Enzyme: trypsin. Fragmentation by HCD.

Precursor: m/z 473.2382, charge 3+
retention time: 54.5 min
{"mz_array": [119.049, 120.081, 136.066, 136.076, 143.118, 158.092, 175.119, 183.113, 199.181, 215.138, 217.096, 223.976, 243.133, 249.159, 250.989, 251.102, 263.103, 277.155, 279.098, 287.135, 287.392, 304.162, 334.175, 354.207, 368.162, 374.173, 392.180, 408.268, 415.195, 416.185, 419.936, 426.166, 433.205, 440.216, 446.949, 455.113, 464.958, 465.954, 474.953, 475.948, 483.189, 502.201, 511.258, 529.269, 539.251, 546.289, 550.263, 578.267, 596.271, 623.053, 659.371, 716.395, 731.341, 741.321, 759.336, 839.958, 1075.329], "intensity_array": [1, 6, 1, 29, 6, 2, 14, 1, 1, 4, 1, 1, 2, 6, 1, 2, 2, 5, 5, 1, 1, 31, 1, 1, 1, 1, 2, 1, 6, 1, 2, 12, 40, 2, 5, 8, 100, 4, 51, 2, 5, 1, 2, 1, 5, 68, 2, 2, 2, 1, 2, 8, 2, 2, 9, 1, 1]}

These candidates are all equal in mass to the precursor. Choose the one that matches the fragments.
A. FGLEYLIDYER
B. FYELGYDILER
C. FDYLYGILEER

The answer is C.

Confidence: near certain, 99%
Ion assignments: immonium F = 120.08, immonium Y = 136.08, y1-NH3 = 158.09, y1 = 175.12, LE-CO internal = 215.14, LE internal = 243.13, YL-CO internal = 249.16, DY-CO internal = 251.10, b2 = 263.10, YL internal = 277.16, DY internal = 279.10, y2-NH3 = 287.14, y2 = 304.16, LYG internal = 334.18, DYL internal = 392.18, y3-H2O = 415.20, b3 = 426.17, y3 = 433.21, YLY internal = 440.22, a4 = 511.26, b4 = 539.25, y4 = 546.29, y5 = 659.37, y6 = 716.40, a6 = 731.34, b6-H2O = 741.32, b6 = 759.34